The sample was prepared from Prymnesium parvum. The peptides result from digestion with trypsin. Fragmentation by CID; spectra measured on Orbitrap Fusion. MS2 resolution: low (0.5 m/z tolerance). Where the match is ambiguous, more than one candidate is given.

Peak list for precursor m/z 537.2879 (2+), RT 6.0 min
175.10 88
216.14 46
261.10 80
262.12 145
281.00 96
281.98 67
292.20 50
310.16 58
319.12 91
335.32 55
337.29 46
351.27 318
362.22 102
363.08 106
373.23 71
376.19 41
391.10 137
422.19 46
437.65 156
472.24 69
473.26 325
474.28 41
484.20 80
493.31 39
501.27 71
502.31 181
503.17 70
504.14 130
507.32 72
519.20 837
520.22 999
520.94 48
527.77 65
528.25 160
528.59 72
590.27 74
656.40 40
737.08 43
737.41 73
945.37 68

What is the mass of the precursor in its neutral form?
The m/z less the proton mass (1.00728), all multiplied by 2, is 1072.561 Da.

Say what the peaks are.
216.14 is y2-H2O, 319.12 is b3-H2O, 337.29 is b3, 437.65 is y8^2+, 472.24 is y5-NH3, 473.26 is y9^2+, 484.20 is b4, 528.25 is precursor-H2O^2+, 590.27 is y6, 656.40 is b6, 737.41 is y7, 945.37 is y9

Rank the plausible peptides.
- KAHFTAPSSK - 99%